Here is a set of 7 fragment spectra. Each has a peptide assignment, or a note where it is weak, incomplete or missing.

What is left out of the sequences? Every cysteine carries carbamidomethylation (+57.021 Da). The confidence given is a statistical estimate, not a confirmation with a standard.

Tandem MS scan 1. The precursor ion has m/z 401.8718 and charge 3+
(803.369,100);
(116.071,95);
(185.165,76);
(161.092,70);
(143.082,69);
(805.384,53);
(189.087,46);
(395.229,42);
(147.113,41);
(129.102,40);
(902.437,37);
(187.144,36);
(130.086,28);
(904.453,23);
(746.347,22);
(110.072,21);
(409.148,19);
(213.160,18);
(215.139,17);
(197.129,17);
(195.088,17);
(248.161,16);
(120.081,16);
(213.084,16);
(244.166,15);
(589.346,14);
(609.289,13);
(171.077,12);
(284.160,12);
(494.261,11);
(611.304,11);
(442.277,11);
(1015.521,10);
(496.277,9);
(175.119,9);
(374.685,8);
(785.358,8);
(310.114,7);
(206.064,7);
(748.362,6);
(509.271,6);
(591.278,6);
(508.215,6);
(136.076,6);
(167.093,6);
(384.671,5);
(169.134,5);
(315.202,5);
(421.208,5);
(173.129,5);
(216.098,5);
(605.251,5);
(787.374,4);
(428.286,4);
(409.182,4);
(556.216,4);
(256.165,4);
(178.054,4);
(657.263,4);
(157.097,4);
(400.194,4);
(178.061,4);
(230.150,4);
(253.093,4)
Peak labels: -
Match: unassigned

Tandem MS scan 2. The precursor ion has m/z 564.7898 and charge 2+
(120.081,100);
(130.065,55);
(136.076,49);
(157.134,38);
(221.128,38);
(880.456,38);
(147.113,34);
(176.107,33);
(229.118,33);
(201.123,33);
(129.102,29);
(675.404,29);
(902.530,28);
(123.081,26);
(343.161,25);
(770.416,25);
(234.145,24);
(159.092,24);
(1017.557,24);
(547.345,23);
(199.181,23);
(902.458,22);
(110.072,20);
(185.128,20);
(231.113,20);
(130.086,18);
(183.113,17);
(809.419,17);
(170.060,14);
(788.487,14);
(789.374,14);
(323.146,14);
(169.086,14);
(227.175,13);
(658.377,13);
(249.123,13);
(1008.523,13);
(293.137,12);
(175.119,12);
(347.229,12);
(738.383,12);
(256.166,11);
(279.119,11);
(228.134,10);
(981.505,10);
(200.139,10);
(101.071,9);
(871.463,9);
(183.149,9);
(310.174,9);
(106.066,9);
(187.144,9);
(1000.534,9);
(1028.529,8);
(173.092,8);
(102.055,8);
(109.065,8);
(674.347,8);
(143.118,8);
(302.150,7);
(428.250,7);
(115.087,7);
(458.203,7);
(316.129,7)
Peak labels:
102.055,imm E
120.081,imm F
129.102,y1-H2O
130.086,y1-NH3
136.076,imm Y
147.113,y1
159.092,imm W
221.128,a2
231.113,b2-H2O
249.123,b2
302.150,b3-H2O
310.174,y2
458.203,int. AAWE
738.383,y5
809.419,y6
880.456,y7
981.505,y8
Match: FTAAWELYK
Match confidence: 0.95

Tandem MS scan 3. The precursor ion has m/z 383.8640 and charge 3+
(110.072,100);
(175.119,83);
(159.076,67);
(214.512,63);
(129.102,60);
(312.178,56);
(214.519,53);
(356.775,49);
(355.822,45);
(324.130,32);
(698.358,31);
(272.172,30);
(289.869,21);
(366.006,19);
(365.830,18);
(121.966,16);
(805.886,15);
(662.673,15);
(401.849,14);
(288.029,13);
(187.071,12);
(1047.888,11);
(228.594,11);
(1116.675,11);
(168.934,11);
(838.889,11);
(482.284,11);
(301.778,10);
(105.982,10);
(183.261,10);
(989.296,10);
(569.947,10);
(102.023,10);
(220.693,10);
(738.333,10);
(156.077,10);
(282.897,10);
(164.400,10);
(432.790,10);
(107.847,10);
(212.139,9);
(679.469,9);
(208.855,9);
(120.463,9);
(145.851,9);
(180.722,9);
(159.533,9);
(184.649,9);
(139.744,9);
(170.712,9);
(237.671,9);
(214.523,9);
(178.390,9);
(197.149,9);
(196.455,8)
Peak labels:
110.072,imm H
159.076,a2
175.119,y1
187.071,b2
312.178,y2
324.130,b3
482.284,y4
698.358,y6
Match: DAHKSEVAHR
Match confidence: 0.80
Other possibilities: another sequence or form (confidence 0.20)

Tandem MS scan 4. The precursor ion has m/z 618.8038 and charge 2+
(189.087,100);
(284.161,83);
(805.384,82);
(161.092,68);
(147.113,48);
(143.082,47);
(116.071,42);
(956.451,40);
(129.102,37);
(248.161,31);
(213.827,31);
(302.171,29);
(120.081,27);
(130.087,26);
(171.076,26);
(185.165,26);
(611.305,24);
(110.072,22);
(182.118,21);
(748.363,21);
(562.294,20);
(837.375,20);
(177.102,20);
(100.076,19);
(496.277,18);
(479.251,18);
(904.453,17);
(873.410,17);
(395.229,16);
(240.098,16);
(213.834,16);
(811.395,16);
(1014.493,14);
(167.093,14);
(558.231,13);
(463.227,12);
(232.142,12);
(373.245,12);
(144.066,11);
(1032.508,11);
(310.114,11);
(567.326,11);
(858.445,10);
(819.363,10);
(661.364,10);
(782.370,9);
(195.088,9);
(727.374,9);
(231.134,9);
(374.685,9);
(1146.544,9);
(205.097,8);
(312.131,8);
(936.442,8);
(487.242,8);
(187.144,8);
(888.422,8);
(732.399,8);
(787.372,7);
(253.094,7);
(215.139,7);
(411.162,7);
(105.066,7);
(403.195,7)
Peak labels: -
Match: no confident match

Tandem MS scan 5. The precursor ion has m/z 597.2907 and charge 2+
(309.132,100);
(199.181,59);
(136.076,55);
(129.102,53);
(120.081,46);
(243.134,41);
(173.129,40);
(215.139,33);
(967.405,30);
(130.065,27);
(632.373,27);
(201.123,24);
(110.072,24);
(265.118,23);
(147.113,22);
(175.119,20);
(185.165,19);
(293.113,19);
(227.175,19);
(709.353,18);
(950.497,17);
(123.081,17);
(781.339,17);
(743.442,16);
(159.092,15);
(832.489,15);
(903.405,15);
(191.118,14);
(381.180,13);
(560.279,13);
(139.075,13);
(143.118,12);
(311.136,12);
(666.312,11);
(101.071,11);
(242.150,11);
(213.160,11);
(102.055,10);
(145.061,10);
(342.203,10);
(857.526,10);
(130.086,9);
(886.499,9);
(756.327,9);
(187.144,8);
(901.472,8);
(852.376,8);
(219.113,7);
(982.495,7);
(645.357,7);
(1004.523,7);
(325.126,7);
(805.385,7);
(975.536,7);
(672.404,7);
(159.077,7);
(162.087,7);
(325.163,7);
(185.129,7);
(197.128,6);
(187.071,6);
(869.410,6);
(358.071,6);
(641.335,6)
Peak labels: -
Match: unknown

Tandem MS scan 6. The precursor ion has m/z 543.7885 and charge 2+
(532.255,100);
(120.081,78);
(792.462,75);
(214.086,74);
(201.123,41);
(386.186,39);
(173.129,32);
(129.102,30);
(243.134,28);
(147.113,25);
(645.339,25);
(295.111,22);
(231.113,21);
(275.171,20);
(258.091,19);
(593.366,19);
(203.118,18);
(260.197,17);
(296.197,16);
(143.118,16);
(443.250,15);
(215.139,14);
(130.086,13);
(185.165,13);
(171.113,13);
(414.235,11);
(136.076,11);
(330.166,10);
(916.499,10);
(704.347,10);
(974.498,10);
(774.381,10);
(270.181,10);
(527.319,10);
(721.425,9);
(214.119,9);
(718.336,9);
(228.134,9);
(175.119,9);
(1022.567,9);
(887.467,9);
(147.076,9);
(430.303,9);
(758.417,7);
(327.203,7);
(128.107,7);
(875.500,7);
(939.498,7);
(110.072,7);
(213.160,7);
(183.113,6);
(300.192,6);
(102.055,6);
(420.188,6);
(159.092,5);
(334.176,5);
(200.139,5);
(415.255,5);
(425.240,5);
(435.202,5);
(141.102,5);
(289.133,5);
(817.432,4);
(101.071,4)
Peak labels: -
Match: unassigned

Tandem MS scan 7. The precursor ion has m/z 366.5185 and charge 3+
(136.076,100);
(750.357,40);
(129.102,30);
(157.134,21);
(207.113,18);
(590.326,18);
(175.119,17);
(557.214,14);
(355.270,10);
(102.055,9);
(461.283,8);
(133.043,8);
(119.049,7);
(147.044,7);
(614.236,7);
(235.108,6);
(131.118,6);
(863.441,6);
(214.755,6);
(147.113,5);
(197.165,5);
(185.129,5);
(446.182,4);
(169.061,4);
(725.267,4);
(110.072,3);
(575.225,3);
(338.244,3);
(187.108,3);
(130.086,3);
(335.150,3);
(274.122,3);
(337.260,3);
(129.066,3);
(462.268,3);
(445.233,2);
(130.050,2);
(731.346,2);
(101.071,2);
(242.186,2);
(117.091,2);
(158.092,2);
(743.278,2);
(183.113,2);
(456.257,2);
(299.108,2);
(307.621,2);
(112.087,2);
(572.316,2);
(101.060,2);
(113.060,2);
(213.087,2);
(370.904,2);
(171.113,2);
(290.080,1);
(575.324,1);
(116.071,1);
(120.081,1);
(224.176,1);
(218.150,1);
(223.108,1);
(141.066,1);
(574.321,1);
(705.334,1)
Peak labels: -
Match: no peptide assigned

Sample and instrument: Sample from Nicotiana benthamiana. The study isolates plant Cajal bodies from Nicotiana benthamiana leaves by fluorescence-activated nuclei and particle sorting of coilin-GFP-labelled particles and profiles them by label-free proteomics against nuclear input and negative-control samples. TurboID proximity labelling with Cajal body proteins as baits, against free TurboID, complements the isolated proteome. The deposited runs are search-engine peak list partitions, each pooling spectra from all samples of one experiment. Proteins were subjected to digestion with trypsin. Fragment m/z values are singly charged equivalents where a charge could be assigned, and as recorded otherwise.